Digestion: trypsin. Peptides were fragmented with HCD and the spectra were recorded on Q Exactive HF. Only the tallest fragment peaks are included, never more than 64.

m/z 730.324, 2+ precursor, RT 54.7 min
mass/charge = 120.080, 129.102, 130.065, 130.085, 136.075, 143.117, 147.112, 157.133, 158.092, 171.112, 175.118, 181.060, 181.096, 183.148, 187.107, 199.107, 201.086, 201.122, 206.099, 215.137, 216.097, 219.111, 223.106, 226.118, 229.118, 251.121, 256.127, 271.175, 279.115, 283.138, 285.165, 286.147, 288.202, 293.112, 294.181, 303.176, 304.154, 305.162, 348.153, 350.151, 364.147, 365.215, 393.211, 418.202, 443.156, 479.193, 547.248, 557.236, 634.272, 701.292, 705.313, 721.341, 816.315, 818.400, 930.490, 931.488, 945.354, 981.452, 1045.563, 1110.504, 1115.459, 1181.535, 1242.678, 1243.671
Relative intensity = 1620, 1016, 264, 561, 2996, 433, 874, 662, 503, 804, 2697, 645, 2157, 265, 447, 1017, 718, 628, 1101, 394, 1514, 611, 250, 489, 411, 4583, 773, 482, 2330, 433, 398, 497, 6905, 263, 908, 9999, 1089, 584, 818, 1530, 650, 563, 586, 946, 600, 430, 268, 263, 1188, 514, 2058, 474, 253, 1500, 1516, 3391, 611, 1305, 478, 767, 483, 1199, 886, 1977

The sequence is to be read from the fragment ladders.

The precursor appears at m/z 730.324 with charge 2+; its neutral mass is 1458.633 Da.

y-ion series, C-terminus onward, starting at 19.018 (water plus a proton):
y1 175.118: +156.100 = R
y2 303.176: +128.058 = Q
y3 418.202: +115.026 = a gap consistent with D
y4 547.248: +129.046 = E
y5 634.272: +87.024 = S
y6 705.313: +71.041 = A
y7 818.400: +113.087 = L/I
y8 981.452: +163.052 = Y
y9 1110.504: +129.052 = E
y10 1181.535: +71.031 = A
Mass difference, last y ion to MH+: 278.11 = a gap that fits D + Y, or F + M (order open)

b series from the N-terminal end, starting value H+ (1.007):
b2 279.115: +278.108 = a gap that fits D + Y, or F + M (order open)
b3 350.151: +71.036 = A
b4 479.193: +129.042 = E

These singly charged ions give only part of the sequence: (278.108 Da)AEYLASE(115.026 Da)QR. L = Leu or Ile.

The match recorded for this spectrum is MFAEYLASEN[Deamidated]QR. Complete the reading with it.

278.108 Da is MF, whose residues add up to 278.109.
115.026 Da is N[Deamidated], whose residues add up to 115.027.
Calculated mass 1458.645 Da; observed 1458.633 Da.

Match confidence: firm
Annotation:
175.118 → y_1 +R
303.176 → y_2 +Q
418.202 → y_3 +N[Deamidated]
547.248 → y_4 +E
634.272 → y_5 +S
705.313 → y_6 +A
818.400 → y_7 +L
981.452 → y_8 +Y
1110.504 → y_9 +E
1181.535 → y_10 +A
279.115 → b_2 +MF
350.151 → b_3 +A
479.193 → b_4 +E
158.092 → y_1-NH3
285.165 → y_2-H2O
286.147 → y_2-NH3
251.121 → a_2
201.086 → internal AE
219.111 → internal FA
293.112 → internal EY
348.153 → internal FAE
364.147 → internal AEY
120.080 → F immonium
136.075 → Y immonium